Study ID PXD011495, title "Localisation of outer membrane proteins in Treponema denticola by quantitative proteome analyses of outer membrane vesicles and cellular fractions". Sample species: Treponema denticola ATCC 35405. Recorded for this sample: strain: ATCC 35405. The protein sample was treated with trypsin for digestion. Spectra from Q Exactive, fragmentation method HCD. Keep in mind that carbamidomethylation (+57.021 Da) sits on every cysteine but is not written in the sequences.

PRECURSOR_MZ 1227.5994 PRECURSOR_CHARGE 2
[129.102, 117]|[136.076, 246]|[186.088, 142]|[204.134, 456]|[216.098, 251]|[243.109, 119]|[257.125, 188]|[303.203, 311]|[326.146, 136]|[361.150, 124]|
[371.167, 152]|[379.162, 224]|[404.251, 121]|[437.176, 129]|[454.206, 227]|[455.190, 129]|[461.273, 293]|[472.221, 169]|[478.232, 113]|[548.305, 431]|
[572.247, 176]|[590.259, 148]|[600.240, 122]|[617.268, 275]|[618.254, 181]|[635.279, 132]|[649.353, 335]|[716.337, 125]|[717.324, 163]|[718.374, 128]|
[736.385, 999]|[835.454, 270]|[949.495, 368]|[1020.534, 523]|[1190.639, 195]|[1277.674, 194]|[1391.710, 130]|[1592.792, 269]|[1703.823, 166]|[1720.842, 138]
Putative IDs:
* AGQNTYVQSNNSGIANVSTSGTVGK 0.99
PTMs: none | Monoisotopic mass: 2453.1783 Da | Error: +2.4 ppm | Bonds covered: 18 of 24 | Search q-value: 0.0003 | Measured neutral mass: 2453.184 Da
Peak assignments: y(1)-H2O = 129.10, imm Y = 136.08, internal GQ = 186.09, y(2) = 204.13, internal NT = 216.10, internal QN = 243.11, b(3) = 257.13, y(3) = 303.20, internal NTY-H2O = 361.15, b(4) = 371.17, internal NTY = 379.16, y(4) = 404.25, b(5)-H2O = 454.21, b(5)-NH3 = 455.19, y(5) = 461.27, internal NTYV = 478.23, y(6) = 548.31, b(6)-H2O = 617.27, b(6)-NH3 = 618.25, b(6) = 635.28, y(7) = 649.35, b(7)-H2O = 716.34, b(7)-NH3 = 717.32, y(8)-H2O = 718.37, y(8) = 736.39, y(9) = 835.45, y(10) = 949.50, y(11) = 1020.53, y(13) = 1190.64, y(14) = 1277.67, y(15) = 1391.71, y(17) = 1592.79, y(18)-NH3 = 1703.82, y(18) = 1720.84